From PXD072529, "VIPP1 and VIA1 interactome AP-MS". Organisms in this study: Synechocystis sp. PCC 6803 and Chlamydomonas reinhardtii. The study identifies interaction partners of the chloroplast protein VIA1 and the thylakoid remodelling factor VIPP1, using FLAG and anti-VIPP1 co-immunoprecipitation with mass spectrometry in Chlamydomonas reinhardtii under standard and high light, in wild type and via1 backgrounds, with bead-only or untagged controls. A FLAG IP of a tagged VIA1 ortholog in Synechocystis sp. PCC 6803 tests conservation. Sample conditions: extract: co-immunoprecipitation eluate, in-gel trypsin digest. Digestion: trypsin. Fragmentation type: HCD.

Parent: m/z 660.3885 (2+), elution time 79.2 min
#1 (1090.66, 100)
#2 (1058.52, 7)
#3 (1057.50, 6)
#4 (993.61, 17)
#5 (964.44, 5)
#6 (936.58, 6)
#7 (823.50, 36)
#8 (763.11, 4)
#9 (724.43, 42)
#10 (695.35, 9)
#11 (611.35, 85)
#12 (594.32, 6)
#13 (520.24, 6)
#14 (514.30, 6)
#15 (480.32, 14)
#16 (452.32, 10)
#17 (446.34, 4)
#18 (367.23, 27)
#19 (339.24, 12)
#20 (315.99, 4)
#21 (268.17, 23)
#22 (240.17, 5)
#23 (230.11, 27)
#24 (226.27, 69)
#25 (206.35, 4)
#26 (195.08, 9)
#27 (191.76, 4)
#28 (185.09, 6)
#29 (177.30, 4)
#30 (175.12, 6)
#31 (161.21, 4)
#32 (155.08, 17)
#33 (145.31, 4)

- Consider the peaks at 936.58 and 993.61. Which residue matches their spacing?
  Observed 57.03, residue mass 57.02, matched to glycine (G).

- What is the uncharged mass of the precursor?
  M = (m/z − 1.00728) × 2 = 1318.762 Da.

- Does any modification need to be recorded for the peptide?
  None.

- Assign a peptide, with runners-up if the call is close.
  TQPGLVLPPLER
Confidence: very strong, 99%

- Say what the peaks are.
  155.08,internal-PG
175.12,y1
230.11,b2
268.17,internal-PGL
367.23,internal-PGLV
480.32,internal-PGLVL
514.30,y4
594.32,y5-NH3
611.35,y5
724.43,y6
823.50,y7
936.58,y8
993.61,y9
1090.66,y10

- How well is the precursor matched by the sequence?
  The theoretical value, m/z 660.3877, yields a relative error of +1.2 ppm.

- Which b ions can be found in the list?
  b2.